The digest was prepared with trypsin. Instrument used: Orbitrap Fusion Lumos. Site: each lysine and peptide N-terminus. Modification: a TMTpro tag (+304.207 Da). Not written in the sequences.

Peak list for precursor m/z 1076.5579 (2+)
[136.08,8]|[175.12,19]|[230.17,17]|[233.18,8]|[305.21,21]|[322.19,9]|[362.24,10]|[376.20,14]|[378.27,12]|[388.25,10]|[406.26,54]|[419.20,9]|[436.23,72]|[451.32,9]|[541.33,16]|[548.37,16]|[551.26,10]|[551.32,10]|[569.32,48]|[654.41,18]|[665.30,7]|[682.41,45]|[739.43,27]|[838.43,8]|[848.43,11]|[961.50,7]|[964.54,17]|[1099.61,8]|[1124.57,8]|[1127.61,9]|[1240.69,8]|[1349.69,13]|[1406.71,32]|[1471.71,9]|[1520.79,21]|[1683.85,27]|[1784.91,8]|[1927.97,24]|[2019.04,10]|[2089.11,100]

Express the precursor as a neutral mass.
2151.101 Da, from (m/z − 1.00728) × 2.

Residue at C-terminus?
That is arginine (R).

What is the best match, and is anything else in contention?
TYLGPQYLTLM[Oxidation]DNFR
Conf.: high
Runners-up: nothing close

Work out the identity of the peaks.
m/z 175.12: y1+
m/z 322.19: y2+
m/z 436.23: y3+
m/z 551.26: y4+
m/z 406.26: b1+
m/z 569.32: b2+
m/z 682.41: b3+
m/z 739.43: b4+
m/z 964.54: b6+
m/z 1127.61: b7+
m/z 1240.69: b8+
m/z 419.20: y3-NH3+
m/z 848.43: y7-CH4SO+
m/z 1124.57: y9-CH4SO+
m/z 1349.69: y11-CH4SO+
m/z 1406.71: y12-CH4SO+
m/z 551.32: b2-H2O+
m/z 378.27: a1+
m/z 541.33: a2+
m/z 654.41: a3+
m/z 1099.61: a7+
m/z 136.08: Y immonium
m/z 305.21: cleaved tag

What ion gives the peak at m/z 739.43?
For m/z 739.43, the assignment is b4+: the first 4 residues (TYLG), charge 1+.

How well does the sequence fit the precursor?
Taking 1076.5570 as the calculated m/z, the error equals +0.8 ppm.